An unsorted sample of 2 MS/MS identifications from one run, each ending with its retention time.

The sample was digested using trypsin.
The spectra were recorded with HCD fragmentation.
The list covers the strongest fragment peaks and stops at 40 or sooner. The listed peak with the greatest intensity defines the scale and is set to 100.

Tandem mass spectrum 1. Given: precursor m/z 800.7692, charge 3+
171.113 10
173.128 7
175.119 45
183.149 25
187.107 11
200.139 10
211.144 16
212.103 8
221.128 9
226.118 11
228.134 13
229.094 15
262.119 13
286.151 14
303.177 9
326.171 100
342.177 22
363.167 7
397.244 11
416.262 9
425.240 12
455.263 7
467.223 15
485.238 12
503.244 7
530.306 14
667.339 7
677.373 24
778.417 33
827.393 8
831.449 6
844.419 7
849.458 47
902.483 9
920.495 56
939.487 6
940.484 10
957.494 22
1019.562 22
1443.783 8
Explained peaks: 171.11 internal-VA; 175.12 y1; 183.15 internal-LP-CO; 187.11 internal-SV; 200.14 internal-IN-CO; 211.14 internal-LP; 212.10 b3-H2O; 228.13 internal-IN; 229.09 internal-NN; 262.12 internal-FN; 286.15 y2-NH3; 303.18 y2; 326.17 internal-PLD; 342.18 internal-INN; 363.17 internal-TFN; 416.26 y3; 425.24 y7^2; 455.26 internal-INNL; 485.24 b6-H2O; 503.24 b6; 530.31 y4; 677.37 y5; 778.42 y6; 827.39 b9-NH3; 831.45 y7-H2O; 844.42 b9; 849.46 y7; 902.48 y8-H2O; 920.50 y8; 939.49 b10-H2O; 940.48 b10-NH3; 957.49 b10; 1019.56 y9; 1443.78 y13
Leading candidate: AGTSSVINNLPLDVVAATFNLQR
Chance of being right: 99%
RT (min): 72.0

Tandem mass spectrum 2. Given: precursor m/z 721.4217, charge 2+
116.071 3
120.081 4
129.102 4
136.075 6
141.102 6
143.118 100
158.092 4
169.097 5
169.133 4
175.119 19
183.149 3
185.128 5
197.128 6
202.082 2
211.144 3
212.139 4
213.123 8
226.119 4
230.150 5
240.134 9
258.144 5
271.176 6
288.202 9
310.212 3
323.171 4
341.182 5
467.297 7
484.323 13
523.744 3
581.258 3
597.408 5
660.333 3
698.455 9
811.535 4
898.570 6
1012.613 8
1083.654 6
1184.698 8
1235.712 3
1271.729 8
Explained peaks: 143.12 a1; 158.09 y1-NH3; 169.13 internal-PV-CO; 175.12 y1; 183.15 internal-LP-CO; 197.13 internal-PV; 202.08 internal-NS; 211.14 internal-LP; 230.15 a2; 240.13 b2-H2O; 258.14 b2; 271.18 y2-NH3; 288.20 y2; 310.21 internal-LPV; 341.18 b3-H2O; 467.30 y4-NH3; 484.32 y4; 597.41 y5; 698.46 y6; 811.54 y7; 898.57 y8; 1012.61 y9; 1083.65 y10; 1184.70 y11; 1271.73 y12
Leading candidate: (cam)-ISTANSLTLPVLR
Chance of being right: 85%
RT (min): 48.5